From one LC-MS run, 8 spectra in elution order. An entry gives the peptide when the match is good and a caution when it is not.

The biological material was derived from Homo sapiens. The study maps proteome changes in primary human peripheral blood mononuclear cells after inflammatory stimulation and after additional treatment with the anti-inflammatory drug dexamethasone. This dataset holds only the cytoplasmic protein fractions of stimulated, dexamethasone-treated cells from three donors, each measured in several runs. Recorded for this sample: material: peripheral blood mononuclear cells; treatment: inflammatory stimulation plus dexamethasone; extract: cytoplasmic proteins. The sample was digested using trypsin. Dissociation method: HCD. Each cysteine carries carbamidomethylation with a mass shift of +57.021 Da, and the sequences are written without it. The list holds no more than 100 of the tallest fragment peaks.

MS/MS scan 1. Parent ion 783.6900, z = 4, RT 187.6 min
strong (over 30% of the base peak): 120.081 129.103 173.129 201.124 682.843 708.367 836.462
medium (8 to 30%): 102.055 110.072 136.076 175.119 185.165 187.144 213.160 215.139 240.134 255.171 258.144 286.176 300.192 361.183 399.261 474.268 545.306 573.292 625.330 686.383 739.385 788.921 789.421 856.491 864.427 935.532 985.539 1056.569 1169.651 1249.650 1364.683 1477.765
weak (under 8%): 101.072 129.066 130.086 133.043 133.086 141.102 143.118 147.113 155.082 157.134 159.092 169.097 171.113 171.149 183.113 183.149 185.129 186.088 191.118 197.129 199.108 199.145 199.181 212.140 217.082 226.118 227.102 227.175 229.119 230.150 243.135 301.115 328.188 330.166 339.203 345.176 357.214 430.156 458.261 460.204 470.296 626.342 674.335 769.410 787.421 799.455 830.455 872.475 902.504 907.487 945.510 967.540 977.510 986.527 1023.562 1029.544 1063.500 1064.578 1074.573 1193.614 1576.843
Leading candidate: SLVLDTKDLTIEKVVIN(deam)GQEVKYALGER
Match confidence: fairly confident
Modifications: deamidation on N17; Theoretical neutral mass: 3130.7125 Da; Cleavages seen: 17 of 27; Source protein: Leukotriene A-4 hydrolase (LTA4H, P09960); Protein's organism: Homo sapiens
Ion assignments:
* 101.072 = immonium Q
* 102.055 = immonium E
* 136.076 = immonium Y
* 143.118 = internal-LG-CO
* 157.134 = internal-AL-CO
* 171.113 = internal-LG
* 171.149 = internal-VV-CO
* 173.129 = a2
* 175.119 = y1
* 183.113 = b2-H2O
* 185.129 = internal-AL
* 185.165 = internal-LV-CO
* 186.088 = internal-GQ
* 187.144 = internal-LT-CO
* 197.129 = internal-LT-H2O
* 199.145 = internal-VV
* 201.124 = b2
* 212.140 = internal-TK-H2O
* 213.160 = internal-LV
* 215.139 = internal-LT
* 217.082 = internal-DT
* 229.119 = internal-LD
* 230.150 = internal-TK
* 240.134 = internal-EK-H2O
* 243.135 = internal-IE
* 258.144 = internal-EK
* 300.192 = b3
* 301.115 = internal-N(deam)GQ
* 328.188 = internal-VLD
* 330.166 = internal-LDT
* 345.176 = internal-DTK
* 357.214 = internal-KDL
* 361.183 = y3
* 430.156 = internal-N(deam)GQE
* 458.261 = internal-LDTK
* 460.204 = internal-DTKD
* 470.296 = internal-IEKV
* 474.268 = y4
* 545.306 = y5
* 625.330 = y11^2
* 674.335 = y12-NH3^2
* 682.843 = y12^2
* 708.367 = y6
* 739.385 = y13^2
* 788.921 = y14^2
* 789.421 = y14^2 isotope
* 836.462 = y7
* 872.475 = b8
* 902.504 = y16^2
* 935.532 = y8
* 967.540 = b9-H2O
* 1023.562 = y18^2
* 1064.578 = y9
* 1249.650 = y11
* 1364.683 = y12
* 1477.765 = y13
* 1576.843 = y14

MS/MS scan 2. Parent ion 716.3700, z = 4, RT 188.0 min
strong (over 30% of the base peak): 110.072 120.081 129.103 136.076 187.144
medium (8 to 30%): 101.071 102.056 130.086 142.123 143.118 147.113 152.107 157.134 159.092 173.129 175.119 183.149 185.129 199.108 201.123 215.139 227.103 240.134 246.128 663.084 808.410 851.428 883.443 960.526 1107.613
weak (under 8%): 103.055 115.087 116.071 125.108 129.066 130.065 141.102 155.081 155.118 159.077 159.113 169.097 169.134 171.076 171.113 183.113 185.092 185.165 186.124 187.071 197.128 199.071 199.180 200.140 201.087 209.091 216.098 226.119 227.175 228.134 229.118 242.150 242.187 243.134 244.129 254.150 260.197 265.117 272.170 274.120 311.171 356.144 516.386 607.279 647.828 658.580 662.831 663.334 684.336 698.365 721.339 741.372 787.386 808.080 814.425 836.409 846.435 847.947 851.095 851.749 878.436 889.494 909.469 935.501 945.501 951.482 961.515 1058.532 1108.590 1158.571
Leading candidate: LTPEEIERMVNDAEKFAEEDKKLK
Match confidence: fairly confident
Modifications: none; Theoretical neutral mass: 2861.4481 Da; Cleavages seen: 9 of 23; Source protein: Endoplasmic reticulum chaperone BiP (HSPA5, P11021); Protein's organism: Homo sapiens
Ion assignments:
* 102.056 = immonium E
* 120.081 = immonium F
* 129.103 = y1-H2O
* 130.086 = y1-NH3
* 147.113 = y1
* 187.144 = a2
* 197.128 = b2-H2O
* 215.139 = b2
* 242.187 = y2-H2O
* 260.197 = y2
* 356.144 = internal-PEE
* 516.386 = y4
* 647.828 = b11-H2O^2
* 808.080 = y20^3
* 808.410 = y20^3 isotope
* 851.095 = y21^3
* 851.428 = y21^3 isotope
* 878.436 = b15^2
* 883.443 = y22^3
* 889.494 = y7
* 951.482 = b8-NH3
* 960.526 = y8
* 1107.613 = y9

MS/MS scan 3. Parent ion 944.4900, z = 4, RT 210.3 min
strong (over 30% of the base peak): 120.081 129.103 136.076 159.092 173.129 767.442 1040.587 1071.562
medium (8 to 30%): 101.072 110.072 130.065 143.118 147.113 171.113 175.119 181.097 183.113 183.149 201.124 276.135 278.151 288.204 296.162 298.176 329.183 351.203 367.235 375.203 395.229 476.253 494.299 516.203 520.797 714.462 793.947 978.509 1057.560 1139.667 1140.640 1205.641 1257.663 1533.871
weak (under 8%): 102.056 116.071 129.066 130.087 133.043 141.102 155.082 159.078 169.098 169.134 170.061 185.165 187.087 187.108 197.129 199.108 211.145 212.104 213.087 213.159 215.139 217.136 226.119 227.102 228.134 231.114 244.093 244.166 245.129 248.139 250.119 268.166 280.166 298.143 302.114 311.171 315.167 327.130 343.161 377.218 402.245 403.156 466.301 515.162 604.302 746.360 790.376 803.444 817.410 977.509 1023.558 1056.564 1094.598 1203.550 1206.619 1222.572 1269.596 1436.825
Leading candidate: SIQFVDWCPTGFKVGIN(deam)YQPPTVVPGGDLAKVQR
Match confidence: doubtful
Not ruled out: SIQFVDWCPTGFKVGINYQPPTVVPGGDLAKVQR selected as M+1 (doubtful); SIQFVDWCPTGFKVGINYQ(deam)PPTVVPGGDLAKVQR (doubtful)
Ion assignments for the first candidate:
* 101.072 = immonium Q
* 120.081 = immonium F
* 133.043 = immonium C(cam)
* 136.076 = immonium Y
* 143.118 = internal-GI-CO
* 155.082 = internal-PG
* 159.078 = internal-TG
* 159.092 = immonium W
* 169.134 = internal-VP-CO
* 171.113 = internal-GI
* 173.129 = a2
* 175.119 = y1
* 181.097 = internal-PT-H2O
* 183.113 = b2-H2O
* 197.129 = internal-VP
* 199.108 = internal-PT
* 201.124 = b2
* 212.104 = internal-PGG
* 226.119 = internal-QP
* 228.134 = internal-VQ
* 248.139 = internal-QF-CO
* 276.135 = internal-QF
* 278.151 = internal-PPT-H2O
* 280.166 = internal-PTV-H2O
* 296.162 = internal-PPT
* 298.176 = internal-PTV
* 302.114 = internal-DW
* 311.171 = b3-H2O
* 327.130 = internal-PGGD
* 329.183 = b3
* 343.161 = internal-GGDL
* 375.203 = internal-QFV
* 395.229 = internal-PPTV
* 402.245 = y3
* 476.253 = b4
* 494.299 = internal-PPTVV
* 520.797 = y10^2
* 714.462 = y6
* 767.442 = y15^2
* 1023.558 = y10-NH3
* 1040.587 = y10
* 1139.667 = y11
* 1436.825 = y14
* 1533.871 = y15

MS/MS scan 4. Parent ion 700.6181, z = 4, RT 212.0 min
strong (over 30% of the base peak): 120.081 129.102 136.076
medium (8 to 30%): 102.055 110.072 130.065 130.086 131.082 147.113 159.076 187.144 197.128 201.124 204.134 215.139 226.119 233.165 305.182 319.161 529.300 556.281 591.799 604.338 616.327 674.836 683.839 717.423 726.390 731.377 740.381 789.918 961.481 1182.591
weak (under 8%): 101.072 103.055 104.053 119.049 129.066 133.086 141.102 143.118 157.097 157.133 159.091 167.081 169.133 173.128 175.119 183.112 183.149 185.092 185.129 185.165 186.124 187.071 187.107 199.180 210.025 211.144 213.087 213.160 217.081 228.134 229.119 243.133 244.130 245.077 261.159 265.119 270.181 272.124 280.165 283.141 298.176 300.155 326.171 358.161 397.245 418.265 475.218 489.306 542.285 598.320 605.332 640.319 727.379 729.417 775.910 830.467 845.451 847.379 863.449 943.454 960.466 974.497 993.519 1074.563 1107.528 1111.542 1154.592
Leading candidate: ELFRVAEEHAPSIVFIDEIDAIGTK
Match confidence: confident
Modifications: none; Theoretical neutral mass: 2798.4491 Da; Cleavages seen: 17 of 24; Source protein: 26S proteasome regulatory subunit 4 (PSMC1, P62191); Protein's organism: Homo sapiens
Ion assignments:
* 102.055 = a1
* 110.072 = immonium H
* 120.081 = immonium F
* 129.102 = y1-H2O
* 130.086 = y1-NH3
* 131.082 = internal-GT-CO
* 147.113 = y1
* 157.097 = internal-PS-CO
* 157.133 = internal-AI-CO
* 159.076 = internal-GT
* 167.081 = internal-PS-H2O
* 185.092 = internal-PS
* 185.129 = internal-AI
* 185.165 = internal-IV-CO
* 187.071 = internal-DA
* 201.124 = y4-NH3^2
* 213.160 = internal-IV
* 215.139 = a2
* 217.081 = internal-DE-CO
* 229.119 = internal-ID
* 233.165 = internal-LF-CO
* 243.133 = b2
* 245.077 = internal-DE
* 261.159 = internal-LF
* 280.165 = internal-PSI-H2O
* 298.176 = internal-PSI
* 300.155 = internal-VAE
* 305.182 = y3
* 358.161 = internal-IDE
* 397.245 = internal-PSIV
* 418.265 = y4
* 489.306 = y5
* 556.281 = b9^2
* 591.799 = b10^2
* 604.338 = y6
* 640.319 = b11^2
* 674.836 = b12-H2O^2
* 683.839 = b12^2
* 717.423 = y7
* 731.377 = b13-H2O^2
* 740.381 = b13^2
* 789.918 = b14^2
* 845.451 = b7
* 863.449 = b15^2
* 961.481 = y9
* 974.497 = b8
* 1074.563 = y10
* 1111.542 = b9
* 1154.592 = a10
* 1182.591 = b10

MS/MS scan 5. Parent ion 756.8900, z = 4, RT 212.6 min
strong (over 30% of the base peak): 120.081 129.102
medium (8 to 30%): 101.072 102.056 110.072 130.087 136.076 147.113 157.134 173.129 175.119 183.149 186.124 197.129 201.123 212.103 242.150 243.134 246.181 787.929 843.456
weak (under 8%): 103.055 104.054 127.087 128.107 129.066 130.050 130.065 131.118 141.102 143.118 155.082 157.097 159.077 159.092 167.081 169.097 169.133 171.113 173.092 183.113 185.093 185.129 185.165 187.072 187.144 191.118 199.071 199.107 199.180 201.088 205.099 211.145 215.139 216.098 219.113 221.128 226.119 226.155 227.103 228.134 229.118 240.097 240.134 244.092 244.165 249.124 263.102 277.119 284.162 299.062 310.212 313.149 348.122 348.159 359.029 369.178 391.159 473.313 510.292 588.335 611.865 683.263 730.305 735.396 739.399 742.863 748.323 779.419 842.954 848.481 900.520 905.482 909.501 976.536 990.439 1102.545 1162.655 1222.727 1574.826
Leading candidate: VTTMDAELEFAIQPNTTGKQLFDQVVK selected as M+1
Match confidence: fairly confident
Modifications: none; Theoretical neutral mass: 3022.5321 Da; Cleavages seen: 13 of 26
Ion assignments:
* 101.072 = immonium Q
* 102.056 = immonium E
* 104.054 = immonium M
* 120.081 = immonium F
* 129.102 = y1-H2O
* 130.087 = y1-NH3
* 147.113 = y1
* 173.129 = y3^2
* 183.113 = b2-H2O
* 201.123 = b2
* 246.181 = y2
* 284.162 = b3-H2O
* 313.149 = internal-PNT
* 348.122 = internal-TMD
* 391.159 = internal-FDQ
* 473.313 = y4
* 588.335 = y5
* 730.305 = b7-H2O
* 735.396 = y6
* 739.399 = y13^2
* 748.323 = b7
* 779.419 = y14-NH3^2
* 787.929 = y14^2
* 842.954 = y15-H2O^2
* 843.456 = y15-NH3^2
* 848.481 = y7
* 976.536 = y8
* 990.439 = b9
* 1574.826 = y14

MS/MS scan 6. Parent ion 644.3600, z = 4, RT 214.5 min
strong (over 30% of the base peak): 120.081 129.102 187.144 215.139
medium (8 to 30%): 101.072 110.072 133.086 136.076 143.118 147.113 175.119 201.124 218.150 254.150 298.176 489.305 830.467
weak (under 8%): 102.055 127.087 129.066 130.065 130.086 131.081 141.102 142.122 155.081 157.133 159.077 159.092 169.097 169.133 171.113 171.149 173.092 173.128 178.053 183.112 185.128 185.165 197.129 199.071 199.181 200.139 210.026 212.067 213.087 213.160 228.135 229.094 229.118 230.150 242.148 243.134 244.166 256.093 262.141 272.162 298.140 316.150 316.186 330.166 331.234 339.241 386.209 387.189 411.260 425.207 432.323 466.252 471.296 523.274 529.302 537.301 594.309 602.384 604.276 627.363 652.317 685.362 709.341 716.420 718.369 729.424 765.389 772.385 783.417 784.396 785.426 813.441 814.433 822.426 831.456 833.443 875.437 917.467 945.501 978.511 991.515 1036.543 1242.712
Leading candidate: TLTLVDTGIGMTKADLINNLGTIAK selected as M+1
Match confidence: leaning
Not ruled out: TLTLVDTGIGMTKADLIN(deam)NLGTIAK (doubtful); TLTIVDTGIGMTKADLIN(deam)NLGTIAK (doubtful)
Ion assignments for the first candidate:
* 129.102 = y1-H2O
* 130.086 = y1-NH3
* 147.113 = y1
* 187.144 = a2
* 197.129 = b2-H2O
* 200.139 = y2-H2O
* 201.124 = y2-NH3
* 215.139 = b2
* 218.150 = y2
* 228.135 = internal-GIG
* 254.150 = internal-TGI-H2O
* 272.162 = internal-TGI
* 298.140 = internal-VDT-H2O
* 298.176 = b3-H2O
* 316.150 = internal-VDT
* 316.186 = b3
* 331.234 = y3
* 387.189 = internal-DTGI
* 411.260 = b4-H2O
* 471.296 = y5-H2O
* 489.305 = y5
* 602.384 = y6
* 716.420 = y7
* 783.417 = b8-H2O
* 813.441 = y8-NH3
* 830.467 = y8
* 1242.712 = y12

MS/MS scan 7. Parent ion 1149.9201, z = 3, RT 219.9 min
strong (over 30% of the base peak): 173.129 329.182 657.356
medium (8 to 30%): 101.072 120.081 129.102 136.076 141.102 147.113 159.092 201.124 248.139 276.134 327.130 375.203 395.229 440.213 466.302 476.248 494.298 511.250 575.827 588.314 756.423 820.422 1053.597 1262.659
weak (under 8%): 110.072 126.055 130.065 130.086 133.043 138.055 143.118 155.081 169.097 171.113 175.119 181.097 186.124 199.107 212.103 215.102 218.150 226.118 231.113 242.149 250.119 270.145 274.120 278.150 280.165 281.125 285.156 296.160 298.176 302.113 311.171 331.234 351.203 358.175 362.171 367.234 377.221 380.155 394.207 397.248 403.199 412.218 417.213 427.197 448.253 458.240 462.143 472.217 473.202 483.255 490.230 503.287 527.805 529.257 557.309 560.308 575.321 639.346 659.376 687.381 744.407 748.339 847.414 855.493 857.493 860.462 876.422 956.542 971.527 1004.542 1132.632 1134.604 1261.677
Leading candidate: (carb)-TIQFVDWCPTGFKVGINYQPPTVVPGGDLAK
Match confidence: fairly confident
Modifications: carbamylation on the N-terminus; Theoretical neutral mass: 3446.7333 Da; Cleavages seen: 11 of 30
Ion assignments:
* 101.072 = immonium Q
* 120.081 = immonium F
* 129.102 = y1-H2O
* 130.086 = y1-NH3
* 133.043 = immonium C(cam)
* 136.076 = immonium Y
* 147.113 = y1
* 159.092 = immonium W
* 201.124 = y2-NH3
* 212.103 = internal-PGG
* 218.150 = y2
* 278.150 = internal-PPT-H2O
* 280.165 = internal-PTV-H2O
* 285.156 = internal-GIN
* 296.160 = internal-PPT
* 298.176 = internal-PTV
* 311.171 = internal-VPGG
* 327.130 = internal-PGGD
* 329.182 = y7^2
* 331.234 = y3
* 362.171 = internal-FVD
* 375.203 = internal-QFV
* 395.229 = internal-PPTV
* 397.248 = internal-PTVV
* 403.199 = internal-PTGF
* 440.213 = internal-PGGDL
* 462.143 = internal-DWC
* 490.230 = internal-QFVD
* 494.298 = internal-PPTVV
* 503.287 = y5
* 511.250 = internal-PGGDLA
* 560.308 = y6
* 575.827 = y12^2
* 639.346 = y7-H2O
* 657.356 = y7
* 756.423 = y8
* 855.493 = y9
* 956.542 = y10
* 1053.597 = y11
* 1132.632 = y12-H2O
* 1261.677 = y13-NH3

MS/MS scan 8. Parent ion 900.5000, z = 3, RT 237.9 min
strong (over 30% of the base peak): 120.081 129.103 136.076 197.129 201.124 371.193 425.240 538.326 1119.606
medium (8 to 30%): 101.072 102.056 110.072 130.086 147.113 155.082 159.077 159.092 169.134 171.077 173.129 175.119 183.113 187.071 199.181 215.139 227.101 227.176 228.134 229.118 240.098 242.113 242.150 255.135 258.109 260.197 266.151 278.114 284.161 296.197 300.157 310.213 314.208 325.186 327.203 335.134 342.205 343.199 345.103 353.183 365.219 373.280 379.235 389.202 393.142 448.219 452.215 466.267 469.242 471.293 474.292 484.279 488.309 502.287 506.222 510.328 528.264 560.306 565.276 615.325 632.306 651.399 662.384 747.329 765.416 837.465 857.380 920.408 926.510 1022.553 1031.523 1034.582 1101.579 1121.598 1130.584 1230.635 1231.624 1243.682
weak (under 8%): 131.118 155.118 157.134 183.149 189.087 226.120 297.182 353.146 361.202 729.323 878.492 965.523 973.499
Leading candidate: ISTSLPVLDLIDAIQPGSINYDLLK selected as M+1
Match confidence: leaning
Not ruled out: ISTSLPVLDLIDAIQ(deam)PGSINYDLLK (doubtful)
Source protein: Plastin-2 (LCP1, P13796); Protein's organism: Homo sapiens
Ion assignments for the first candidate:
* 101.072 = immonium Q
* 129.103 = y1-H2O
* 130.086 = y1-NH3
* 136.076 = immonium Y
* 147.113 = y1
* 173.129 = a2
* 183.113 = b2-H2O
* 201.124 = b2
* 242.113 = internal-PGS
* 260.197 = y2
* 284.161 = b3-H2O
* 300.157 = internal-IDA
* 310.213 = internal-LPV
* 342.205 = internal-LDL
* 371.193 = b4-H2O
* 373.280 = y3
* 389.202 = b4
* 393.142 = internal-NYD
* 425.240 = internal-PVLD
* 469.242 = internal-PGSIN
* 474.292 = a5
* 484.279 = b5-H2O
* 488.309 = y4
* 502.287 = b5
* 506.222 = internal-INYD
* 538.326 = internal-PVLDL
* 560.306 = y10^2
* 615.325 = y11-H2O^2
* 632.306 = internal-PGSINY
* 765.416 = y6
* 878.492 = y7
* 926.510 = b9
* 965.523 = y8
* 1022.553 = y9
* 1119.606 = y10
* 1230.635 = y11-NH3